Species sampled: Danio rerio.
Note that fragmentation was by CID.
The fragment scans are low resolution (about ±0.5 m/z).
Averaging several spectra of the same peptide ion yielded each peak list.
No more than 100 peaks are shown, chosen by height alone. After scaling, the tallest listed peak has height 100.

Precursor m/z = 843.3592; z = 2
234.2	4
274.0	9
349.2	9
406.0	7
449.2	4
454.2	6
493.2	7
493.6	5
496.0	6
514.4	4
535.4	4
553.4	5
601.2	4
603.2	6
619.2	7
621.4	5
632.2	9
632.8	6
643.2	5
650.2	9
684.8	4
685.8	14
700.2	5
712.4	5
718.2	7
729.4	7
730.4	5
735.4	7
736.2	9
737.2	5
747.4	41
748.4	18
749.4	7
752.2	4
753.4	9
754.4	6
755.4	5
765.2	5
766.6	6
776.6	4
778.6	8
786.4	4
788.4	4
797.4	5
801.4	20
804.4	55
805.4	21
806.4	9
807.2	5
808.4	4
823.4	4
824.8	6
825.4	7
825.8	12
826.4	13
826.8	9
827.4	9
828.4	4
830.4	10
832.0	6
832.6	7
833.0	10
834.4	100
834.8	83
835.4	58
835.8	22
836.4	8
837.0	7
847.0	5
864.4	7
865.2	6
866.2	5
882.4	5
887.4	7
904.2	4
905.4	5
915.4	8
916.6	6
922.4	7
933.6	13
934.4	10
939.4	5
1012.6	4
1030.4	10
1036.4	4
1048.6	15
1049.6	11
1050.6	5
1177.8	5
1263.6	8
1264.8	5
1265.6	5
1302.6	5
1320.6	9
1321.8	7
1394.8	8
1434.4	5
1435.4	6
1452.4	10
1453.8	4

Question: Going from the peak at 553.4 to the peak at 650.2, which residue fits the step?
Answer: Difference 96.8, in line with proline (P) (residue mass 97.1).

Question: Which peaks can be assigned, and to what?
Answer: 234.2 y2, 349.2 y3, 553.4 y5, 650.2 y6, 747.4 y7, 804.4 y8, 933.6 y9, 1048.6 y10, 1263.6 y12, 1394.8 y13, 753.4 b6, 882.4 b7, 939.4 b8, 1036.4 b9, 1452.4 b13, 729.4 y7-H2O, 786.4 y8-H2O, 915.4 y9-H2O, 1030.4 y10-H2O, 274.0 b2-H2O, 493.2 b4-NH3, 621.4 b5-NH3, 735.4 b6-H2O, 736.2 b6-NH3, 864.4 b7-H2O, 922.4 b8-NH3, 1320.6 b12-NH3, 632.2 y12^2 or y6-H2O, 834.4 precursor-H2O^2, 737.2 b6-NH3 M+1, 748.4 y7 M+1, 754.4 b6 M+1, 805.4 y8 M+1, 916.6 y9-H2O M+1, 934.4 y9 M+1, 1049.6 y10 M+1

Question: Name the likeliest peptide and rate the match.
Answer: QYMSQDEGPPGFDSK
Certainty: high, 99%
Alternatives: none

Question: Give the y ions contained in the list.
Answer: y2, y3, y5, y6, y7, y8, y9, y10, y12 and y13.

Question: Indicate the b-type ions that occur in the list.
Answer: b6, b7, b8, b9 and b13.

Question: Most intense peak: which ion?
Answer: The peak at m/z 834.4 comes from precursor-H2O^2, that is, the whole peptide after loss of water.

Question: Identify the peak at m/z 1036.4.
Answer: mz=1036.4; ion=b9; description=the first 9 residues (QYMSQDEGP), charge 1+